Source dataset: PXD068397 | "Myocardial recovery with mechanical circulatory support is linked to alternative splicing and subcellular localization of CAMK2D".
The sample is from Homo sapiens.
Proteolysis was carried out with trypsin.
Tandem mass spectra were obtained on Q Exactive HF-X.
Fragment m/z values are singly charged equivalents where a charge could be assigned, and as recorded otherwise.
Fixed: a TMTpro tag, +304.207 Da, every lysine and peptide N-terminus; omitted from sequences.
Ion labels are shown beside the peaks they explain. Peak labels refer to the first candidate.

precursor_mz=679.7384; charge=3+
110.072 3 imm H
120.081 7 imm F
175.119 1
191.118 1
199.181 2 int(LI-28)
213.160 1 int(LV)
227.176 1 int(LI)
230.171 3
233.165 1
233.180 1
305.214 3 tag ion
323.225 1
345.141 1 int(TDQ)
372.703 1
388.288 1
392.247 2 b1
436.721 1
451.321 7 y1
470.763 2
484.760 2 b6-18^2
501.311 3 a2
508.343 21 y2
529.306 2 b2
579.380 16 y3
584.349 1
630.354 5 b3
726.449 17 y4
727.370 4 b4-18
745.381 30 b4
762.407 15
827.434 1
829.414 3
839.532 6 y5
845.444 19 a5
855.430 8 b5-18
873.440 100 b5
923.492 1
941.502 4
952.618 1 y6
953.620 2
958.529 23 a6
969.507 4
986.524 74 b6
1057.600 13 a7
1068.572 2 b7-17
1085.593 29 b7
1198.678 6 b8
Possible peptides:
1. SHTDQLVLIFAGK	very high, 99%
Modifications: only the fixed ones
Matched intensity: 90%
Backbone bonds with an ion: 12 of 12
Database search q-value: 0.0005
From protein: Ubiquilin-1 (UBQLN1, Q9UMX0)
Protein positions: 71-83
Neutral mass: 2036.193 Da